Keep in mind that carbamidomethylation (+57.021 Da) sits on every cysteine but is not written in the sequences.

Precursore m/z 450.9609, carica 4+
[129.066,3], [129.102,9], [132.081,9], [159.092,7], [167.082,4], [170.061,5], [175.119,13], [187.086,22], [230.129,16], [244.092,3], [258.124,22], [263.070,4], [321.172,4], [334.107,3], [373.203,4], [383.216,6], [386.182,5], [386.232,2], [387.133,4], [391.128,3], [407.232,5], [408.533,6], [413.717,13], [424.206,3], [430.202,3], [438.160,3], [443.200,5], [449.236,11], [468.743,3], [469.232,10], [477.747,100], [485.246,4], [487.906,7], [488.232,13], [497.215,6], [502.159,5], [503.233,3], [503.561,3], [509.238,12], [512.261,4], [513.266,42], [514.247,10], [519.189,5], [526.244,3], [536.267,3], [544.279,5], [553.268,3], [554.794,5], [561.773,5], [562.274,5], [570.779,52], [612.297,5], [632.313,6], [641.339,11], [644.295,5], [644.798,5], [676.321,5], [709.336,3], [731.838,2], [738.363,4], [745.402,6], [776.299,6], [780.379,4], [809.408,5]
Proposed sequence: AWQGAM(+15.99)DAGAASREHAR, 0.99
Molecular formula: C73H113N27O25S | Theoretical neutral mass: 1799.8122 Da | Precursor mass error: +1.3 ppm | Matched intensity: 65%
Fragment assignments: 477.75 (y9^2); 570.78 (y11^2); 513.27 (y10^2); 258.12 (b2); 230.13 (a2); 175.12 (y1); 413.72 (y7^2); 449.24 (y8^2); 469.23 (y9-NH3^2); 159.09 (imm W); 776.30 (b7); 497.22 (b5-NH3); 383.22 (y3); 612.30 (y12-CH4SO^2); 443.20 (b4); 386.18 (b3); 644.80 (y12^2 iso1); 562.27 (y11-H2O^2 iso1); 809.41 (y7-NH3); 644.30 (y12^2); 561.77 (y11-H2O^2); 512.26 (y4); 263.07 (internal M(+15.99)D); 738.36 (y6-NH3); 391.13 (internal GAM(+15.99)D); 129.07 (internal GA); 334.11 (internal AM(+15.99)D); 244.09 (internal DAG); 468.74 (y9-H2O^2)

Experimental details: In terms of species, the sample is from Homo sapiens. The sample: strain: U2OS; treatment: hydroxyurea; time: 2 h; extract: His10-SUMO-2 conjugate purification (denaturing). Protein cleavage by trypsin. The data were collected using HCD fragmentation.